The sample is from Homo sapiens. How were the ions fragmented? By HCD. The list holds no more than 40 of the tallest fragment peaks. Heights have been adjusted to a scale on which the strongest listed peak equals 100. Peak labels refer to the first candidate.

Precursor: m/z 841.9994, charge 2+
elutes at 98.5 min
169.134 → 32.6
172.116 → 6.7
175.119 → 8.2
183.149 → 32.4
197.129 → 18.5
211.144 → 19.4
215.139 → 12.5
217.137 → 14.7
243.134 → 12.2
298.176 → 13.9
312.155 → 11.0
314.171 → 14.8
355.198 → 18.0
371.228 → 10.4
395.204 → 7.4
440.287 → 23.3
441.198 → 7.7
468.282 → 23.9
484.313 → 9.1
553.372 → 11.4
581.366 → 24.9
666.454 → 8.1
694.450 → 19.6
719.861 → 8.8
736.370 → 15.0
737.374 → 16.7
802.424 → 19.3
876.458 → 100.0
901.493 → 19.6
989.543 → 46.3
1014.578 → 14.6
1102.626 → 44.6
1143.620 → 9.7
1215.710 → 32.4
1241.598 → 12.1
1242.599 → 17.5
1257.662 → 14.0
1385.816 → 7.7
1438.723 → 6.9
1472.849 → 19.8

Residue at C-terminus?
R = arginine.

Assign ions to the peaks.
175.12 → y1 +R
395.20 → y3 +GY
876.46 → y8
989.54 → y9 +L
1102.63 → y10 +L
1215.71 → y11 +L
1385.82 → y13 +GL
1472.85 → y14 +S
211.14 → b2 +PL
298.18 → b3 +S
355.20 → b4 +G
468.28 → b5 +L
581.37 → b6 +L
694.45 → b7 +L
183.15 → a2
440.29 → a5
553.37 → a6
666.45 → a7
215.14 → internal LE-CO
243.13 → internal LE
314.17 → internal ALE
371.23 → internal LSGL

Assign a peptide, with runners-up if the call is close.
PLSGLLLLPAALEGYR
Posterior probability: 99%